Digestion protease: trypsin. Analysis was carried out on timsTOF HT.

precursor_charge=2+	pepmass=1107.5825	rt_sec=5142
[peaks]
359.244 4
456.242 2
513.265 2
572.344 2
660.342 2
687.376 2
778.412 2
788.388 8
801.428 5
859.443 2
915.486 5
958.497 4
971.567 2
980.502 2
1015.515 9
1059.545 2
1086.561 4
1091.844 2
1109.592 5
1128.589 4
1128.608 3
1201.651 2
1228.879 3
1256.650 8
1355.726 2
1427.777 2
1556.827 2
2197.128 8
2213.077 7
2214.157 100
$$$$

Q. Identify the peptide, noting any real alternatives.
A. ALAEAGFQAVQLDVNDAAALAR, probability 0.99

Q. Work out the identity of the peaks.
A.
| m/z | ion |
|---|---|
| 359.244 | y3 |
| 456.242 | b5 |
| 513.265 | b6 |
| 572.344 | y6 |
| 660.342 | b7 |
| 687.376 | y7 |
| 788.388 | b8 |
| 801.428 | y8 |
| 859.443 | b9 |
| 915.486 | y18++ |
| 958.497 | b10 |
| 1015.515 | y10 |
| 1086.561 | b11 |
| 1128.608 | y11 |
| 1256.650 | y12 |
| 1355.726 | y13 |
| 2214.157 | precursor |

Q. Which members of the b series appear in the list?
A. b5, b6, b7, b8, b9, b10 and b11.

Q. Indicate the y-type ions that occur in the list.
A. y3, y6, y7, y8, y10, y11, y12, y13 and y18.

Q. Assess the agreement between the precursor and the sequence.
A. Referenced to the computed m/z of 1107.5793, the error is +2.9 ppm.